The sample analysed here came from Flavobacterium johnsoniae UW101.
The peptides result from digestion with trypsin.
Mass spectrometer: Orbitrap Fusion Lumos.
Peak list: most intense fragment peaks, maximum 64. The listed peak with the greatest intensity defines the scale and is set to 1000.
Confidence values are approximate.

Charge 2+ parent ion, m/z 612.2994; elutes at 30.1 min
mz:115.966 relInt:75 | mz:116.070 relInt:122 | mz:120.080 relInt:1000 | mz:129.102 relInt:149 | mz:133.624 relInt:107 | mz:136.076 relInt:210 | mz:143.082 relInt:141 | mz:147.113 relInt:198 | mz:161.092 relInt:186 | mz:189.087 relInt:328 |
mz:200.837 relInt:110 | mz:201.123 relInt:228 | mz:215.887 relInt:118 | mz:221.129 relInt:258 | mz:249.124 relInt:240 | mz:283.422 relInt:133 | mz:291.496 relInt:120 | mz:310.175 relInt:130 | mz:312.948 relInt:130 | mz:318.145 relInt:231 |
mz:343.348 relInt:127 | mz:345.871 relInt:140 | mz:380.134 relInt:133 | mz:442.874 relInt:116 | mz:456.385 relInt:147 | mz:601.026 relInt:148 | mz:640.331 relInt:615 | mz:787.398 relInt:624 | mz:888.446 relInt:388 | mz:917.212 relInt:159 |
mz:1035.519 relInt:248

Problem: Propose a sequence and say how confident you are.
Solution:
1. STFTFTTQYK [99%]

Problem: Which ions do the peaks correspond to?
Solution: Imm-F 120.08, y1-18 129.10, Imm-Y 136.08, y1 147.11, a2 161.09, b2 189.09, internal TF-28 221.13, internal TF 249.12, y2 310.18, b3-18 318.15, y5 640.33, y6 787.40, y7 888.45, y8 1035.52

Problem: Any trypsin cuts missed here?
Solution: Missed cleavages: none.